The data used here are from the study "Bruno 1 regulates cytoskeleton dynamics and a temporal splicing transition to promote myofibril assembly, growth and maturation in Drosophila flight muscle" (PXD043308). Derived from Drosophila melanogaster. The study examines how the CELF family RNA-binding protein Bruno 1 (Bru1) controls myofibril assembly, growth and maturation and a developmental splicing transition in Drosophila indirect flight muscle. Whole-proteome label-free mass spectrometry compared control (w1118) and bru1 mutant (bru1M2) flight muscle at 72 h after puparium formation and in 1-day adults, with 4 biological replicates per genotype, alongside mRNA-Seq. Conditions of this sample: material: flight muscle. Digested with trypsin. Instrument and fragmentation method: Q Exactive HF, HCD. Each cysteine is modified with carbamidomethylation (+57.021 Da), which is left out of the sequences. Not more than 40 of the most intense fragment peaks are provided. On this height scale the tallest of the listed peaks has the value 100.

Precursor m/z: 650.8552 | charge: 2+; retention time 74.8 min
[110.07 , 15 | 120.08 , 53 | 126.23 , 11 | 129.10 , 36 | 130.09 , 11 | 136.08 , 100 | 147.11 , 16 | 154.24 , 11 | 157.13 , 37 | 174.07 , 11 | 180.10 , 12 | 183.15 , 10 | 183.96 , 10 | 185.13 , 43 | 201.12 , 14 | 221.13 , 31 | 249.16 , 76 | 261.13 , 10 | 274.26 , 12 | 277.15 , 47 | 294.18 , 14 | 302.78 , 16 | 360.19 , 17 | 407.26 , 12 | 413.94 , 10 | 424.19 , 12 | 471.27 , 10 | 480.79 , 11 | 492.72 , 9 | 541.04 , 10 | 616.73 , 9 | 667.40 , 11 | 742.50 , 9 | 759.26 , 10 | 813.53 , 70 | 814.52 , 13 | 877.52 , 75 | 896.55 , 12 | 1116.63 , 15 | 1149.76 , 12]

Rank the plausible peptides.
YLM[+15.9949]PLLM[+15.9949]LFK (near certain)

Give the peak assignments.
immonium F (120.08), y1-18 (129.10), y1-17 (130.09), immonium Y (136.08), y1 (147.11), a2 (249.16), int LM[+15.9949] (261.13), b2 (277.15), y2 (294.18), b3-64 (360.19), y3 (407.26), b3 (424.19), int LM[+15.9949]PL (471.27), y7 (877.52)